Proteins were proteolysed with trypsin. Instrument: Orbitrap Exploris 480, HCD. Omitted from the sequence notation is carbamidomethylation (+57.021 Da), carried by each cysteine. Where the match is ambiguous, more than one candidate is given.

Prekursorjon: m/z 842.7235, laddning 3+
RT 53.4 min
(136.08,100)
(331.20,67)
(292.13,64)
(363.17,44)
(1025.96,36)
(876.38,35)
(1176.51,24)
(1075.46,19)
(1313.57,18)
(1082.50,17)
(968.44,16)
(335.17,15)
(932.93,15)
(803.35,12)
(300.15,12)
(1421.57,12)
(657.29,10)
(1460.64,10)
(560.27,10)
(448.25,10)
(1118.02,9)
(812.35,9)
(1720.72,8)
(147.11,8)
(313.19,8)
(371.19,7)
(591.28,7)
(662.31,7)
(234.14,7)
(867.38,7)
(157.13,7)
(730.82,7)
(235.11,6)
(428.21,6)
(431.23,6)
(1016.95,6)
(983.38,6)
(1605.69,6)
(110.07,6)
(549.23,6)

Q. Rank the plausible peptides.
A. AGYAIDAIGAYFHTGSQGGEGGDPSK (99%)

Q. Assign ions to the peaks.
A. 110.07 = immonium H | 136.08 = immonium Y | 147.11 = y1 | 234.14 = y2 | 235.11 = internal YA | 292.13 = b3 | 300.15 = internal AID | 313.19 = y3-18 | 331.20 = y3 | 335.17 = a4 | 363.17 = b4 | 371.19 = internal AIDA | 428.21 = y4-18 | 560.27 = y6 | 591.28 = b6 | 657.29 = y14^2 | 662.31 = b7 | 730.82 = y15^2 | 803.35 = y9 | 812.35 = y16^2 | 867.38 = y18-18^2 | 876.38 = y18^2 | 932.93 = y19^2 | 968.44 = y20^2 | 1016.95 = y21-18^2 | 1025.96 = y21^2 | 1075.46 = y12 | 1082.50 = y22^2 | 1118.02 = y23^2 | 1176.51 = y13 | 1313.57 = y14 | 1460.64 = y15 | 1605.69 = y16-18